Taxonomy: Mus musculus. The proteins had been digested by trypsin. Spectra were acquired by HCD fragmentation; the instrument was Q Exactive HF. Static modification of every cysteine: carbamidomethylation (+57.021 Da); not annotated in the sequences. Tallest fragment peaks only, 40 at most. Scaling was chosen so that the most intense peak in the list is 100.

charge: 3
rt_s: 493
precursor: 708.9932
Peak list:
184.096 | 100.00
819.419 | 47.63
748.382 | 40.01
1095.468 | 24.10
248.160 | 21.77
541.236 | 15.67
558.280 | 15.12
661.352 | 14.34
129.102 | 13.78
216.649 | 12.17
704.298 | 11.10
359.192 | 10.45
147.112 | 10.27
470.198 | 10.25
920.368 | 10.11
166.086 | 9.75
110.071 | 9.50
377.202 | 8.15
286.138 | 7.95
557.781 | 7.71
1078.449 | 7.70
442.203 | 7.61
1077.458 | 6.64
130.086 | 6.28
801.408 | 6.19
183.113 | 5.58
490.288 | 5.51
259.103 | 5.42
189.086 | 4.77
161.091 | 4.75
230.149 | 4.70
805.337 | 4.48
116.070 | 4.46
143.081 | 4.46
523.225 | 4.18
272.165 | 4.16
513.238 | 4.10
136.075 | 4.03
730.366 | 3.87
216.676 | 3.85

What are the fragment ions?
147.112: y1
248.160: y2
377.202: y3
490.288: y4
661.352: y6
748.382: y7
819.419: y8
189.086: b2
470.198: b5
541.236: b6
704.298: b7
920.368: b9
1078.449: b11
129.102: y1-H2O
130.086: y1-NH3
230.149: y2-H2O
116.070: y2-NH3++
359.192: y3-H2O
730.366: y7-H2O
801.408: y8-H2O
523.225: b6-H2O
161.091: a2
442.203: a5
513.238: a6
259.103: int(SGN)
286.138: int(GK[+100.0160])
110.071: imm H
136.075: imm Y

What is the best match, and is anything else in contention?
1. STSGHAYTDTGK[+100.0160]ASGNLETK, 90%

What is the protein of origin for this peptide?
Non-selective voltage-gated ion channel VDAC3 (Vdac3, Q60931), residues 42 to 61.